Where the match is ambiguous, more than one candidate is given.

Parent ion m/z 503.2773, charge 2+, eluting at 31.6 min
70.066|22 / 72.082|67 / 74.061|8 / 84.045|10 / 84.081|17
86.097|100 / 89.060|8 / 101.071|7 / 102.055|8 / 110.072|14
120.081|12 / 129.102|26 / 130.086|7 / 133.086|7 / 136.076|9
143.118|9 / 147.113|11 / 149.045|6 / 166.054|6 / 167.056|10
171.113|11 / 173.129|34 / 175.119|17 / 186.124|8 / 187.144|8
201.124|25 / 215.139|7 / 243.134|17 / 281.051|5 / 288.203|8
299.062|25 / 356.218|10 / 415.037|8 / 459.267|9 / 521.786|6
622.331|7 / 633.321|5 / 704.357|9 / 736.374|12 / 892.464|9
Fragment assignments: 86.097 (L/I immonium), 72.082 (V immonium), 175.119 (y1), 736.374 (y6), 171.113 (b2), 459.267 (y4), 136.076 (Y immonium), 892.464 (y8), 143.118 (a2), 622.331 (y5)
Putative peptide: IGVNYGLNR [99%]
Modifications: none; Intensity explained: 41%; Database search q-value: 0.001; Neutral mass: 1004.540 Da; Residues whose order the peaks leave open: G6-N8

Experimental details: Sample organism: Cupriavidus necator H16. The sample: strain: H16 (DSM 428); genome: GCA_000009285.2; material: whole cells; setting: chemostat steady state; medium: minimal medium, ammonium limitation (fructose carbon source); dilution rate: 0.25 per hour. Peptides were generated by digestion with trypsin. Note that the data were acquired on Q Exactive HF with HCD fragmentation.